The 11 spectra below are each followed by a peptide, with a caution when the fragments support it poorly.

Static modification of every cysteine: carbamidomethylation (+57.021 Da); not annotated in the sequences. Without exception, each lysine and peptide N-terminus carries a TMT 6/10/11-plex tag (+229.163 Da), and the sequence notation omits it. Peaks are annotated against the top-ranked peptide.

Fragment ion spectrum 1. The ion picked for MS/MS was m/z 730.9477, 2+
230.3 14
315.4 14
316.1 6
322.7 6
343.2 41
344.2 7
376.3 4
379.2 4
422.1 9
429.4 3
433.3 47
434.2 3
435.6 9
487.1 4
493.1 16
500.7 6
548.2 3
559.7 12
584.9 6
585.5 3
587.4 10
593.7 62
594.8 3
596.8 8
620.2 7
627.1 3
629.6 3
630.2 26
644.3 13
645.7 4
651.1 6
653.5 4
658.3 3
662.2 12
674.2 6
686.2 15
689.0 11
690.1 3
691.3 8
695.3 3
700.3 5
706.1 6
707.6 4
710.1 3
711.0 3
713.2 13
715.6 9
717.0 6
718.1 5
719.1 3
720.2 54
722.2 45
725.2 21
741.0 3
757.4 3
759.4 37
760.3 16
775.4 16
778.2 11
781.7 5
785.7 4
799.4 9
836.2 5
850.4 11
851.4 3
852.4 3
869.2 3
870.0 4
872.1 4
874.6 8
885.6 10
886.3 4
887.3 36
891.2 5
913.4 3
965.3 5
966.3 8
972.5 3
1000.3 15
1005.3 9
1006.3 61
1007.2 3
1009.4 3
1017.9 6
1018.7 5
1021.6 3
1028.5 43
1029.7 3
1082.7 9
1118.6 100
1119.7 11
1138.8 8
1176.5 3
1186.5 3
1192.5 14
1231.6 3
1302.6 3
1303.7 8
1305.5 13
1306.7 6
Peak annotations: 1118.6 (y8) | 433.3 (y2) | 722.2 (prec-H2O²⁺) | 1028.5 (b7) | 343.2 (b1) | 775.4 (y5) | 686.2 (b4) | 315.4 (a1) | 644.3 (y4-H2O) | 559.7 (y8²⁺) | 662.2 (y4) | 1119.7 (y8 iso1) | 587.4 (b3) | 422.1 (b2-H2O) | 799.4 (b5) | 874.6 (y6) | 376.3 (y1) | 548.2 (y3) | 1029.7 (b7 iso1) | 434.2 (y2 iso1) | 913.4 (b6) | 757.4 (y5-H2O) | 1021.6 (y7)
Peptide call: LPFVINDGK
Confidence: confident
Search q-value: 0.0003

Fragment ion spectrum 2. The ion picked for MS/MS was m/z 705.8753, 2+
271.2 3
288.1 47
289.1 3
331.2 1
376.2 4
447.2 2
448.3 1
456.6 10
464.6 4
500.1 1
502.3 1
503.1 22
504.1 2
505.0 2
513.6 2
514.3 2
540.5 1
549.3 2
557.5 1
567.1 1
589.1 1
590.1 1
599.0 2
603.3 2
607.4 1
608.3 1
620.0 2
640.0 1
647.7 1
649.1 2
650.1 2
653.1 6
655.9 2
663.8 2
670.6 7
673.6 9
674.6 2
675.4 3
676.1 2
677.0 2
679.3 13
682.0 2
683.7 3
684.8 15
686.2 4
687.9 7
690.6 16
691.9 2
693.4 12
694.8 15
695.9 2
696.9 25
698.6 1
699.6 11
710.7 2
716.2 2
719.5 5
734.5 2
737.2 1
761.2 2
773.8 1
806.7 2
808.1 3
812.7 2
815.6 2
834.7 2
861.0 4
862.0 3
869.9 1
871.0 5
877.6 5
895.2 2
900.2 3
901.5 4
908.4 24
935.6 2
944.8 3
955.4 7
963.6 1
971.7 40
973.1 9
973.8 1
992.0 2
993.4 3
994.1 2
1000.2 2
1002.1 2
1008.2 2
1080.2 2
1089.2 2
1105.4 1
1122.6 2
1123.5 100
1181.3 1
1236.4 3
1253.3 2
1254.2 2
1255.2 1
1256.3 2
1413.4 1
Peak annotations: 1123.5 (b9) | 288.1 (y2) | 696.9 (prec-H2O²⁺) | 908.4 (y8) | 503.1 (b3) | 1236.4 (b10) | 271.2 (y2-NH3) | 603.3 (y5) | 895.2 (b7) | 504.1 (b3 iso1)
Peptide call: TGDFSASLDLR
Confidence: probable
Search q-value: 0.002

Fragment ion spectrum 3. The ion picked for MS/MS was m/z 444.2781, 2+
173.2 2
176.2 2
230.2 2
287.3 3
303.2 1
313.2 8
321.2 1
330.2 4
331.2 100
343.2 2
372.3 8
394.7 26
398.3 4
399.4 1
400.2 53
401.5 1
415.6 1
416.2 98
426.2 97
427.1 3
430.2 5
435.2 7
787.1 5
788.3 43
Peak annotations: none
Peptide call: no peptide assigned

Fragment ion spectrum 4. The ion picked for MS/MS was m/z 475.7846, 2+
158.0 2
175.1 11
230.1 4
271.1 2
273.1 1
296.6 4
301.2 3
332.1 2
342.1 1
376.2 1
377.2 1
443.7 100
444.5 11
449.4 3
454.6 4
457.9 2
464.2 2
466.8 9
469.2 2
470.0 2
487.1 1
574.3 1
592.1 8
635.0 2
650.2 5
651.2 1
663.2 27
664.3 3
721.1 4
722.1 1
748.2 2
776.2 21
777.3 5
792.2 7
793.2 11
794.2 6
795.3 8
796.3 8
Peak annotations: none
Peptide call: no reliable match

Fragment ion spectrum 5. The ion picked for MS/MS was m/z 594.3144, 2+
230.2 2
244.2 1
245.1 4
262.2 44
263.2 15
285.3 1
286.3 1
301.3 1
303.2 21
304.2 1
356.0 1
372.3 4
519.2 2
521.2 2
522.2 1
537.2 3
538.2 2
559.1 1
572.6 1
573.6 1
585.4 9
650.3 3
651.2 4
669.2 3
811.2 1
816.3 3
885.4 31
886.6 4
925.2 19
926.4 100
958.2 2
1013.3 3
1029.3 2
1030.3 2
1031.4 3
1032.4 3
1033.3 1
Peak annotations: 885.4 (b7) | 303.2 (y2) | 585.4 (prec-H2O²⁺) | 651.2 (b5-H2O) | 372.3 (b2) | 816.3 (y7) | 669.2 (b5) | 1013.3 (b8)
Peptide call: AAPAETDQR
Confidence: likely

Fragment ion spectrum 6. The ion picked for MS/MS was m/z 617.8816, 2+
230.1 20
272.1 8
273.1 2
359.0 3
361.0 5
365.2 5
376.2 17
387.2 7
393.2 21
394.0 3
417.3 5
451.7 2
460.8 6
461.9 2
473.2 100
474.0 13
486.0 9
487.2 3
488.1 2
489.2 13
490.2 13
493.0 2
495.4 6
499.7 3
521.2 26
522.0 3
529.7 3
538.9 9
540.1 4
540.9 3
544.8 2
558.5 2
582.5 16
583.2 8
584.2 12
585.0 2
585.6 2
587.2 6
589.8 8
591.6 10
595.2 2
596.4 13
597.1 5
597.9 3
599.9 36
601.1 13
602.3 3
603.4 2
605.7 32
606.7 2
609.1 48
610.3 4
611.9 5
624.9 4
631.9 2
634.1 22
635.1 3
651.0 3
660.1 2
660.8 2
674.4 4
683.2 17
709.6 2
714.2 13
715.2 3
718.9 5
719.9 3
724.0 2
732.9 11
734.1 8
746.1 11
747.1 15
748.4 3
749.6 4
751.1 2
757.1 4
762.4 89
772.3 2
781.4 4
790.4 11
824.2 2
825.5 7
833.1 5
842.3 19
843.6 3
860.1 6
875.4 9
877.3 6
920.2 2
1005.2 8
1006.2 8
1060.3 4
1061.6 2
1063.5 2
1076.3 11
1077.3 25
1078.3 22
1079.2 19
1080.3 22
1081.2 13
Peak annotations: none
Peptide call: not identified

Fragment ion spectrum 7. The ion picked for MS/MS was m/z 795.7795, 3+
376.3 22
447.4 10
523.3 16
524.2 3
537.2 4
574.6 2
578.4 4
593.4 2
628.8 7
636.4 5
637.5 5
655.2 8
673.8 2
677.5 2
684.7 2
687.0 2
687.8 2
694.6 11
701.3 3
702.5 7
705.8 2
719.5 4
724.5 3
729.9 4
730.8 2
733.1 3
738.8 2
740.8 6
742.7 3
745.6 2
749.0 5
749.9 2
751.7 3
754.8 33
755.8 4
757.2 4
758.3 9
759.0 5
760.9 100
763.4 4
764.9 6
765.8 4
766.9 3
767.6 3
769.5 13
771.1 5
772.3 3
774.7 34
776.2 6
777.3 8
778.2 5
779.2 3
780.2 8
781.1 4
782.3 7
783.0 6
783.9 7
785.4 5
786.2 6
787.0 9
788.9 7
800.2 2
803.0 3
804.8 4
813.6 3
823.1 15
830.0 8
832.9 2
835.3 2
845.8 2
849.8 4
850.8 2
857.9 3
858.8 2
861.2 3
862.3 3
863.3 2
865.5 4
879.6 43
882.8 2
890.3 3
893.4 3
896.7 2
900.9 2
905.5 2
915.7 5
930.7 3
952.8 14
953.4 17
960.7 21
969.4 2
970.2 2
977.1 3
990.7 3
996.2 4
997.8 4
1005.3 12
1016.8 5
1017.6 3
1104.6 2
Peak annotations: none
Peptide call: unassigned

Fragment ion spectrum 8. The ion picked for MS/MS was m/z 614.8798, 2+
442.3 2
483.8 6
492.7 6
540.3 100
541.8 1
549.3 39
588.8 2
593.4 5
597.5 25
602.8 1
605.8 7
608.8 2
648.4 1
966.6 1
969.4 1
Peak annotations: none
Peptide call: unknown

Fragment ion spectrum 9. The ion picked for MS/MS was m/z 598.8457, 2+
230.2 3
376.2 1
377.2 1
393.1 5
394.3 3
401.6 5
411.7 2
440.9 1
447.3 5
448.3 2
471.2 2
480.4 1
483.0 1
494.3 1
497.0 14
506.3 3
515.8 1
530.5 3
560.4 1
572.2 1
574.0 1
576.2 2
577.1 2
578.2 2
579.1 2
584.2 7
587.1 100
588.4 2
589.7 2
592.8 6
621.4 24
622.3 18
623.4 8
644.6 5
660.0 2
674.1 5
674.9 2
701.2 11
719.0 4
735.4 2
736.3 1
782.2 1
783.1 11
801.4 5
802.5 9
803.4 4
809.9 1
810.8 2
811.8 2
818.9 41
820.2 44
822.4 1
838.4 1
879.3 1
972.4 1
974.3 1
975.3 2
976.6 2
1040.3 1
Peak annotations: none
Peptide call: none found

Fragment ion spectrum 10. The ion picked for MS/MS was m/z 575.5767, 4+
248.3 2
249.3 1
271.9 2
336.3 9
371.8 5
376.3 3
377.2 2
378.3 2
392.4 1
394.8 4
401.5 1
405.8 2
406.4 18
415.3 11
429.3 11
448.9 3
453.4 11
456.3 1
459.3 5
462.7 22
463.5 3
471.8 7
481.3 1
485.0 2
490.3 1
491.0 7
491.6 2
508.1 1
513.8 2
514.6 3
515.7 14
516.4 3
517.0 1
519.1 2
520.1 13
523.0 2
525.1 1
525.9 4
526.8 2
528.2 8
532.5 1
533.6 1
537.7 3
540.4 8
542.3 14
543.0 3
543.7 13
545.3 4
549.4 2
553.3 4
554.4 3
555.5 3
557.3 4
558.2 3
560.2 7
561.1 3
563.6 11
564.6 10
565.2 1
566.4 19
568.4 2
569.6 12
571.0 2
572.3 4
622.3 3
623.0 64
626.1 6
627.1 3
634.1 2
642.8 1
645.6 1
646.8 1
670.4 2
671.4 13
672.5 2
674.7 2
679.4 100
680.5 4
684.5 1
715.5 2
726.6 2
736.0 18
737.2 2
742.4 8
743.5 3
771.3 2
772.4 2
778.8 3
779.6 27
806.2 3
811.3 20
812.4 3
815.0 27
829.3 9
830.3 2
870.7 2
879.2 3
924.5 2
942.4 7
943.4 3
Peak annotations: none
Peptide call: unassigned

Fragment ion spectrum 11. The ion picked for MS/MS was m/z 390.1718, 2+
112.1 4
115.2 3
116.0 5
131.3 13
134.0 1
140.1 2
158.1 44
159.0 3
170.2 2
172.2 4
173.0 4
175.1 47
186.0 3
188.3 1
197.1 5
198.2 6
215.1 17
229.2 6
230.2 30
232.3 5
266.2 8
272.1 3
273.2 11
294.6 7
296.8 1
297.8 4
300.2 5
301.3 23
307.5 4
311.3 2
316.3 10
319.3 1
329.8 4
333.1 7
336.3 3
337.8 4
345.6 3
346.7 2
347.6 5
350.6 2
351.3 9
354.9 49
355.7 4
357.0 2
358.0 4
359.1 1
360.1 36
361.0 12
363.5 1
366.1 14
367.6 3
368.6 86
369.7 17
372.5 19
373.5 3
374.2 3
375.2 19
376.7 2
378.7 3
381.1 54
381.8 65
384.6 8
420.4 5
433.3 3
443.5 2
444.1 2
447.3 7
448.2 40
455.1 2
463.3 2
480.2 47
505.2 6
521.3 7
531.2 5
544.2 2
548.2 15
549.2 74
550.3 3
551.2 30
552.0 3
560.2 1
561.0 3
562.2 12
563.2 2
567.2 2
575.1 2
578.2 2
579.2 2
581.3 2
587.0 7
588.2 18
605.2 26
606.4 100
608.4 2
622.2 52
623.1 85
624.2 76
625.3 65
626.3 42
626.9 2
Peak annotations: none
Peptide call: no reliable match

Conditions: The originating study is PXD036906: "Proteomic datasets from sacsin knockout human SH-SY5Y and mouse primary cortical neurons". Sample from Mus musculus. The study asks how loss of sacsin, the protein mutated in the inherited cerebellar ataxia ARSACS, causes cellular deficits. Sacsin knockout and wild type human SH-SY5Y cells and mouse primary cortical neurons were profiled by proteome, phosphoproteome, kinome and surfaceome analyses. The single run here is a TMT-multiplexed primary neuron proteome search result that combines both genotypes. The digest was prepared with trypsin. The fragments were produced by CID. Expect fragment mass errors of up to 0.5 m/z.